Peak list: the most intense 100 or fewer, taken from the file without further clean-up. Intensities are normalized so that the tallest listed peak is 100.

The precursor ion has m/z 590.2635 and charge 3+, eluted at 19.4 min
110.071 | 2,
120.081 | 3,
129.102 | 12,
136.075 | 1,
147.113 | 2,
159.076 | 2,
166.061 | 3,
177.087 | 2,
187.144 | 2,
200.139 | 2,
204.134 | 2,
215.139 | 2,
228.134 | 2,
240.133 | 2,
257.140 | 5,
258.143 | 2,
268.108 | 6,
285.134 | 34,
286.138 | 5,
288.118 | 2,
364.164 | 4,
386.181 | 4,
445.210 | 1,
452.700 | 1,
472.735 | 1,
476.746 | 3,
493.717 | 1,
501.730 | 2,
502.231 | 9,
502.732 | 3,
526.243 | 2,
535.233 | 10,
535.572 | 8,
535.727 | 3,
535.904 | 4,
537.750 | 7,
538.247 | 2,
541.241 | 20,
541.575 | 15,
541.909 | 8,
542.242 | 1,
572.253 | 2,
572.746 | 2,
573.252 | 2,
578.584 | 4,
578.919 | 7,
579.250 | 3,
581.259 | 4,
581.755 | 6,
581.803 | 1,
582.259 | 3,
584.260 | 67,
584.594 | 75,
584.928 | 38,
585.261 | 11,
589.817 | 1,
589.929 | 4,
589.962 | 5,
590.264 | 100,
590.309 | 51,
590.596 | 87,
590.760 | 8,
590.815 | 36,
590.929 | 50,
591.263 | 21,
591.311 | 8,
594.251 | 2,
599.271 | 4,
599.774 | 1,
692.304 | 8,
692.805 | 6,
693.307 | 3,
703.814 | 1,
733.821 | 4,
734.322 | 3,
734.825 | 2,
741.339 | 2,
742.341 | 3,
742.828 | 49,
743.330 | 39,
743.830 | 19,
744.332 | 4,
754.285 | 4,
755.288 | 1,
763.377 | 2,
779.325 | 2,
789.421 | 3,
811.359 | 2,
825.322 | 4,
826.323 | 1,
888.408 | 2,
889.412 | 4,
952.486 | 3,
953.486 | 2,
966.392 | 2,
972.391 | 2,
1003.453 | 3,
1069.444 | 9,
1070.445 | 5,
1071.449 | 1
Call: FHTGEKPFAC[Carbamidomethyl]TEC[Carbamidomethyl]GK, confident, 99%
Modified residues: carbamidomethylation on C10 and carbamidomethylation on C13
Molecular formula: C76H113N21O24S2
Theoretical neutral mass: 1767.7709 Da
Mass error: -1.2 ppm
Intensity explained: 75%
Stretches of unproven order: G4-E5, T11-E12
Annotation: immonium H 110.071, immonium F 120.081, y1-H2O 129.102, y1 147.113, int TG 159.076, y2 204.134, int EK-H2O 240.133, a2 257.140, int EK 258.143, b2 285.134, b2 M+1 286.138, int TGE 288.118, y3 364.164, b3 386.181, b8²⁺ 472.735, y14³⁺ 541.241, y14³⁺ M+1 541.575, y14³⁺ M+2 541.909, y14³⁺ M+3 542.242, precursor-H2O³⁺ 584.260, precursor-H2O³⁺ M+1 584.594, precursor-H2O³⁺ M+2 584.928, precursor-H2O³⁺ M+3 585.261, precursor³⁺ 590.264, precursor³⁺ M+1 590.596, precursor³⁺ M+2 590.929, precursor³⁺ M+3 591.263, y5 594.251, y10²⁺ 599.271, y10²⁺ M+1 599.774, y12²⁺ 692.304, y12²⁺ M+1 692.805, y12²⁺ M+2 693.307, y13-H2O²⁺ 733.821, y13-H2O²⁺ M+1 734.322, y13-H2O²⁺ M+2 734.825, y13²⁺ 742.828, y13²⁺ M+1 743.330, y13²⁺ M+2 743.830, y13²⁺ M+3 744.332, y6 754.285, y6 M+1 755.288, y14²⁺ 811.359, y7 825.322, y7 M+1 826.323, y8 972.391, y9 1069.444, y9 M+1 1070.445, y9 M+2 1071.449

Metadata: Conditions of this sample: run type: standard. How were the ions fragmented? By HCD. No biological sample was used; the peptides were synthesised.